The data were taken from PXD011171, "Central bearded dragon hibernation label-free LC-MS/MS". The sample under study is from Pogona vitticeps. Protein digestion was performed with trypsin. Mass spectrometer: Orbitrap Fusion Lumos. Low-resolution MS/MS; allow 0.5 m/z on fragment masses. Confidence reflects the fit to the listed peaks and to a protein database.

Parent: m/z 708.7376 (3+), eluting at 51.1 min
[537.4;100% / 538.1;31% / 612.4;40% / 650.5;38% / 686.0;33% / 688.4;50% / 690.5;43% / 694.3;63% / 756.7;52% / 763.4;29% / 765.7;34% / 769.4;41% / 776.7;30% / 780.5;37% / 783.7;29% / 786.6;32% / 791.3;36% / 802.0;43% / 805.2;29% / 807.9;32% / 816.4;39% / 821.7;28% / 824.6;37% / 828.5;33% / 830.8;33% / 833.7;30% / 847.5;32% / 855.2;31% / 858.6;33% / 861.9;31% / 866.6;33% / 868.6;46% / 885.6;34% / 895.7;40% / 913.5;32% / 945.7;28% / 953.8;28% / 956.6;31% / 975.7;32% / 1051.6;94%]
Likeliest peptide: TTRREGVSADGVAVIPVLQR
Conf.: probable
Lower-ranked matches: -
Elemental formula: C90H158N30O29 | Backbone bonds with an ion: 6 of 19 | Order not fixed by the main ion series: T1-D10, G11-V12, V14-I15, P16-V17, L18-Q19
Assignments:
| m/z | ion |
|---|---|
| 612.4 | y5 |
| 824.6 | y7 |
| 855.2 | b17(2+) |
| 895.7 | y8 |
| 975.7 | b19(2+) |
| 1051.6 | y10 |